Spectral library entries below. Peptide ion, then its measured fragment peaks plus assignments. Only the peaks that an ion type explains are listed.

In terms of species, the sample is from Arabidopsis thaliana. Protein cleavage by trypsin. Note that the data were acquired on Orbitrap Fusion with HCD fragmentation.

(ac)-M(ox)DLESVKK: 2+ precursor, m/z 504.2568
<pre>
84.081[18] (imm K-NH3)
86.096[17] (imm L/I)
102.055[4] (imm E)
129.102[43] (y1-H2O+)
130.086[9] (y1-NH3+)
147.113[23] (y1+)
162.058[9] (a1+)
190.053[100] (b1+)
201.124[9] (internal DL-CO)
228.170[4] (internal VK)
229.119[7] (internal DL)
241.082[7] (b2-CH4SO+)
275.208[22] (y2+)
305.081[30] (b2+)
330.164[5] (internal LES)
354.165[6] (b3-CH4SO+)
358.160[9] (internal DLE)
374.274[5] (y3+)
409.737[7] (y7++)
418.162[8] (b3+)
445.196[7] (internal DLES)
461.310[15] (y4+)
472.259[47] (p-CH4SO++)
495.253[4] (p-H2O++)
572.342[9] (y5-H2O+)
590.352[30] (y5+)
703.437[17] (y6+)
801.435[5] (y7-NH3+)
818.463[61] (y7+)
</pre>
Certainty: 0.99

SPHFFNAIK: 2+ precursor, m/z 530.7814
<pre>
84.082[19] (imm K-NH3)
86.097[65] (imm L/I)
110.073[52] (imm H)
120.082[9] (imm F)
129.104[33] (y1-H2O+)
130.088[31] (y1-NH3+)
147.115[44] (y1+)
157.099[16] (a2+)
185.095[9] (b2+)
235.124[9] (internal PH)
257.144[9] (internal HF-CO)
260.201[10] (y2+)
285.139[18] (internal HF)
304.145[15] (b3-H2O+)
322.157[9] (b3+)
365.674[5] (b6++)
438.747[100] (y7++)
480.232[9] (internal FFNA)
487.274[19] (y8++)
546.255[12] (internal HFFN)
592.355[21] (y5+)
739.425[41] (y6+)
783.367[6] (b7-H2O+)
784.352[4] (b7-NH3+)
801.383[17] (b7+)
876.485[19] (y7+)
</pre>
Certainty: 0.99